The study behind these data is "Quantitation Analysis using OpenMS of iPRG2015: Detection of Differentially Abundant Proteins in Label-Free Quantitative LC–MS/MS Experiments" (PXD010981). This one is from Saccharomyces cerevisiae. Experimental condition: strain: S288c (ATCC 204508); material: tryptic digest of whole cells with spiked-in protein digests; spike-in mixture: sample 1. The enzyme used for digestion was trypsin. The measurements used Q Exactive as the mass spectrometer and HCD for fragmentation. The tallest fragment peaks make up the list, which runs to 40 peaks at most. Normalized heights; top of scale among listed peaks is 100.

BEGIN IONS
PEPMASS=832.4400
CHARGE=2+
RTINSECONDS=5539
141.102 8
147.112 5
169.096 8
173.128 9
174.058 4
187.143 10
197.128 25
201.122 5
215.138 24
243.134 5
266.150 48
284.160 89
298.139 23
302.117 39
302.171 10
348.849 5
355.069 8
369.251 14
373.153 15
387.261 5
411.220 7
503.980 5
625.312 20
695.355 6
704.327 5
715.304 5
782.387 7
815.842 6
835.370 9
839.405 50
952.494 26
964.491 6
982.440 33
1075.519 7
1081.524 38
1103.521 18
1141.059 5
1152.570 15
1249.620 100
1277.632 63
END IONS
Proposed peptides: {"LTSLPAELGSC(cam)FQLK": "almost certain, 99%"}
Modified residues: carbamidomethylation on C11 | Formula: C74H122N18O23S | Precursor mass error: +0.2 ppm | Cleavages seen: 10 of 14 | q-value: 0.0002 | Species: Saccharomyces cerevisiae | Measured neutral mass: 1662.865 Da | Residues whose order the peaks leave open: L1-T2, C11-L14
Assignments: 1249.620 y11 | 284.160 b3-H2O | 839.405 y7 | 1081.524 y9 | 952.494 y8 | 197.128 b2-H2O | 215.138 b2 | 298.139 internal PAE | 625.312 y11^2 | 1152.570 y10 | 302.171 b3 | 187.143 a2 | 173.128 internal SL-CO | 141.102 internal PA-CO | 169.096 internal PA | 411.220 internal LPAE | 782.387 y6 | 695.355 y5 | 243.134 internal EL | 201.122 internal SL | 147.112 y1